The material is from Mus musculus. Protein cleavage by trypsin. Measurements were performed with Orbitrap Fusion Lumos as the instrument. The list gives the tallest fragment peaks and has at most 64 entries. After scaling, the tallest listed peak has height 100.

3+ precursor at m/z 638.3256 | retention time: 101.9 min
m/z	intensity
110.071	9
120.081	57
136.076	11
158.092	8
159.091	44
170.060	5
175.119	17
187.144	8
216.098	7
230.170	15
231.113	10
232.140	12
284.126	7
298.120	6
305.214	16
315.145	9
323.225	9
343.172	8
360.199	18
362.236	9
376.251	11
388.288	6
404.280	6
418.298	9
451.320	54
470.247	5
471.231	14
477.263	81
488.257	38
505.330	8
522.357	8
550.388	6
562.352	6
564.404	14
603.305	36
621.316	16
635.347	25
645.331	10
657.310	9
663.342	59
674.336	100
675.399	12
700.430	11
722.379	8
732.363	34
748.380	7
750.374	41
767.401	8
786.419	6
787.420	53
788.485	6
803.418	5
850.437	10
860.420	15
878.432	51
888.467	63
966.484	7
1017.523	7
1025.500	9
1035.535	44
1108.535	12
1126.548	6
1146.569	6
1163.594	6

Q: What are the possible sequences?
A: {"[TMTpro]-GDWSQFTLWQQGR": "99%"}

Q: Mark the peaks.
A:
  120.081 Imm-F
  158.092 y1-NH3
  159.091 Imm-W
  175.119 y1
  216.098 SQ internal
  232.140 y2
  305.214 whole tag
  315.145 WQ internal
  343.172 y3-NH3
  360.199 y3
  362.236 b1
  470.247 y4-H2O
  471.231 y4-NH3
  477.263 b2
  488.257 y4
  635.347 a3
  645.331 b3-H2O
  657.310 y5-NH3
  663.342 b3
  674.336 y5
  722.379 a4
  732.363 b4-H2O
  750.374 b4
  787.420 y6
  850.437 a5
  860.420 b5-H2O
  878.432 b5
  888.467 y7
  1017.523 y8-H2O
  1025.500 b6
  1035.535 y8
  1108.535 b7-H2O
  1126.548 b7
  1146.569 y9-NH3
  1163.594 y9

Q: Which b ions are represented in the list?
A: b1, b2, b3, b4, b5, b6 and b7.

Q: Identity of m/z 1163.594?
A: The ion y9 accounts for m/z 1163.594: the last 9 residues (QFTLWQQGR), charge 1+.

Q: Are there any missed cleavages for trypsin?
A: None.